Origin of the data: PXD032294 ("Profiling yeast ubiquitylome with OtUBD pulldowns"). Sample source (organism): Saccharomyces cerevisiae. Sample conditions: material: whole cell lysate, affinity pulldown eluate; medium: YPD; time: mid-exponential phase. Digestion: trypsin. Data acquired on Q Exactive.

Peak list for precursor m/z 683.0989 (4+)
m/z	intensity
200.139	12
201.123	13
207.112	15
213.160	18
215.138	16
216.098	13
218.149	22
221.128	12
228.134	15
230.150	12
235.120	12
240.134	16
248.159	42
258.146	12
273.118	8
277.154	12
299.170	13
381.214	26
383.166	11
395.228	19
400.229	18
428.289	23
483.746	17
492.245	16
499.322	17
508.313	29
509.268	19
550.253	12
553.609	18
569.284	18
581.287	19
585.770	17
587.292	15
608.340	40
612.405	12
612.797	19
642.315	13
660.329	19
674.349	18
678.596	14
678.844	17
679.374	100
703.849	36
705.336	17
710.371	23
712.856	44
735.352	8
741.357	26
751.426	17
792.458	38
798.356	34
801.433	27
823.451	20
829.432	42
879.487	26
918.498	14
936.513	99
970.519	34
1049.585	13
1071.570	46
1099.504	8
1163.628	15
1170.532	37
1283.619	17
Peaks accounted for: 248.159: y2; 395.228: y3; 508.313: y4; 710.371: y6; 823.451: y7; 970.519: y8; 1071.570: y9; 400.229: b4; 829.432: b8; 483.746: b9^2; 569.284: b11^2; 612.797: b12^2; 712.856: b14^2; 553.609: b16^3; 587.292: b17^3; 741.357: b21^3; 230.150: y2-H2O; 660.329: b13-H2O^2; 703.849: b14-H2O^2; 1283.619: b24-NH3^2; 801.433: a8; 678.596: precursor-H2O^4; 678.844: precursor-NH3^4
Rank 1: RGSVPANFHGNSLSPHTFISDLFTK
Certainty: 99%
Could also be: none
Molecular formula: C123H185N35O36; Backbone bonds with an ion: 13 of 24; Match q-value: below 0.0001; Protein's organism: Saccharomyces cerevisiae; Neutral mass: 2728.366 Da; Order not shown by the fragments: R1-V4, P5-F8, G10-N11, L13-S14, P15-H16, S20-D21, T24-K25